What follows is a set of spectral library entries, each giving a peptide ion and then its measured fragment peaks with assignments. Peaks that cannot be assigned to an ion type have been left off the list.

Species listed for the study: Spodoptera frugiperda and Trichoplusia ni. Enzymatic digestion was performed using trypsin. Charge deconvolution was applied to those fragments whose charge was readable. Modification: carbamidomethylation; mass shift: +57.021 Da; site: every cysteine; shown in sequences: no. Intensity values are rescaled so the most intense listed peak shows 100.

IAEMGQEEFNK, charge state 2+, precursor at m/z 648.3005
[
  120.081 = 17% F immonium
  129.102 = 42% y1-18
  130.086 = 15% y1-17
  147.113 = 27% y1
  157.134 = 82% a2
  173.092 = 14% internal AE-28
  185.129 = 100% b2
  186.087 = 22% internal GQ
  201.087 = 23% internal AE
  231.097 = 28% internal EE-28
  244.129 = 10% y2-17
  259.091 = 9% internal EE
  261.156 = 30% y2
  314.171 = 36% b3
  315.130 = 8% internal GQE
  317.128 = 12% internal MGQ
  408.224 = 25% y3
  519.257 = 8% y4-18
  537.268 = 17% y4
  666.309 = 17% y5
  851.390 = 38% y7
  982.432 = 22% y8
  1093.460 = 8% y9-18
  1111.472 = 15% y9
  1182.510 = 15% y10
]
Match confidence: confident